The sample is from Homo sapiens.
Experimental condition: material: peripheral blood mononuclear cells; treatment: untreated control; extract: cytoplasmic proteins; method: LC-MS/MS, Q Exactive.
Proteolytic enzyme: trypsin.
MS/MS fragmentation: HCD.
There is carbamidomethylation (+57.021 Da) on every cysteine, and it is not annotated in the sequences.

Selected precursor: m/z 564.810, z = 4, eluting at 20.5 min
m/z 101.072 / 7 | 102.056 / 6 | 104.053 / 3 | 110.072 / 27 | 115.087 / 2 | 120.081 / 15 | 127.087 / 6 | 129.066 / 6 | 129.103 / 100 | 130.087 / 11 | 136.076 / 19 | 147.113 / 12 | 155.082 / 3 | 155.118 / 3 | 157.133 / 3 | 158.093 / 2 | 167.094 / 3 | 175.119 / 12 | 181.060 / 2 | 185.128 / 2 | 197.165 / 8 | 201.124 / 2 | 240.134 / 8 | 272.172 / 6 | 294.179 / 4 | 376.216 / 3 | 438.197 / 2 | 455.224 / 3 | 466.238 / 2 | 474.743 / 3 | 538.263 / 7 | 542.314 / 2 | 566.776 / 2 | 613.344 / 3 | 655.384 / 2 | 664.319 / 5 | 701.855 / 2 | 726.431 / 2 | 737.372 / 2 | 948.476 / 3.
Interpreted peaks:
147.113,y1
294.179,y2
737.372,y6
948.476,y8
474.743,y8 2+
701.855,y12 2+
129.103,y1-H2O
130.087,y1-NH3
466.238,y8-NH3 2+
455.224,int PDKN
102.056,immonium E
110.072,immonium H
120.081,immonium F
136.076,immonium Y
Candidate peptides:
1. KLALKYHPDKNPNEGEKFK | 0.90
Modified residues: none | Molecular formula: C103H162N28O29 | Monoisotopic mass: 2255.2063 Da | Backbone bonds with an ion: 5 of 18 | Protein match: DnaJ homolog subfamily A member 1 (DNAJA1, P31689) | Taxon: Homo sapiens | Measured neutral mass: 2255.211 Da | Residues whose order the peaks leave open: K1-H7, P8-N11, P12-N13, E14-K17